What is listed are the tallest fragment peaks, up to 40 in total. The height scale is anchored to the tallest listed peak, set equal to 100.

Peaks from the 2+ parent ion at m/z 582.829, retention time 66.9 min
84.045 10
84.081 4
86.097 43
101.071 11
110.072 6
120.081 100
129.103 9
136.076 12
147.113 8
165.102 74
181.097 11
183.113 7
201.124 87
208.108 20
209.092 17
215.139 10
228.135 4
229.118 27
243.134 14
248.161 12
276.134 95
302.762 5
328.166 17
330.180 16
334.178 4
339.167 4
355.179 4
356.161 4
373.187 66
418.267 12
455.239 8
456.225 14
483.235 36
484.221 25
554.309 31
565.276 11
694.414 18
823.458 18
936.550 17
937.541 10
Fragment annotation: y1 = 147.113 | y2 = 248.161 | y4 = 418.267 | y6 = 694.414 | y7 = 823.458 | y8 = 936.550 | b2 = 229.118 | y1-H2O = 129.103 | a2 = 201.124 | internal LYG = 334.178 | immonium E-H2O = 84.045 | immonium K-NH3 = 84.081 | immonium L/I = 86.097 | immonium Y = 136.076
Interpretation: DILELYGLTK
Reliability: very strong, 99%
Alternatives: none found
Monoisotopic mass: 1163.6438 Da; Intensity explained: 31%; Backbone bonds with an ion: 6 of 9; Protein match: Tetratricopeptide repeat protein 19 homolog, mitochondrial (Ttc19, Q8SYD0); Protein positions: 222-231; Order not shown by the fragments: D1-I2, L5-Y6, G7-L8

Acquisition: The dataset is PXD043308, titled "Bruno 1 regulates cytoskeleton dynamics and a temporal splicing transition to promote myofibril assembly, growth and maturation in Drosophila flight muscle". Material from Drosophila melanogaster was analysed. Recorded for this sample: material: flight muscle. Peptides were generated by digestion with trypsin. MS2 spectra: HCD, acquired on Q Exactive HF.